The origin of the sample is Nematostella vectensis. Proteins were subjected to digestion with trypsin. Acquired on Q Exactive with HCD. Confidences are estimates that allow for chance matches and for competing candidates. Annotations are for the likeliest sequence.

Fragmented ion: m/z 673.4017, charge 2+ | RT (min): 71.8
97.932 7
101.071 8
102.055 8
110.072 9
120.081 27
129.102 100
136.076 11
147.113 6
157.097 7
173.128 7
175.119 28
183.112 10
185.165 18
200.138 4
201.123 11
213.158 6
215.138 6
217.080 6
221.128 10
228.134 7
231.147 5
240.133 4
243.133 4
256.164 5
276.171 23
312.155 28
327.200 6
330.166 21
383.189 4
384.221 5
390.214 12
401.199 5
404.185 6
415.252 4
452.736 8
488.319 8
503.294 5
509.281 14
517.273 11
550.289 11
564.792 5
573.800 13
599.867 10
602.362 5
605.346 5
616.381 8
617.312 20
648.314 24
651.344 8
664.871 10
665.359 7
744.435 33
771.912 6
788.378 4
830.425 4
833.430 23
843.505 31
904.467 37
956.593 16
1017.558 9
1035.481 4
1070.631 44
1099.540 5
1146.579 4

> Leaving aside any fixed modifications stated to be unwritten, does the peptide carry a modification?
Nope.

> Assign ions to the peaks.
y1 +R: 175.119
y4 +SLL: 488.319
y5 +Q: 616.381
y6 +Q: 744.435
y7 +V: 843.505
y8 +L: 956.593
y9 +N: 1070.631
y10++ +K: 599.867
b2 +FK: 276.171
b3 +N: 390.214
b4 +L: 503.294
b5 +V: 602.362
imm(Q): 101.071
imm(F): 120.081

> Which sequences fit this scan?
FKNLVQQSLLR - 99%

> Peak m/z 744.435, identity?
What appears at m/z 744.435 is y6, namely the last 6 residues (QQSLLR), charge 1+.

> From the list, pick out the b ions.
b2, b3, b4 and b5.

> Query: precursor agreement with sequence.
theoretical_mz=673.4012; error=+0.8 ppm.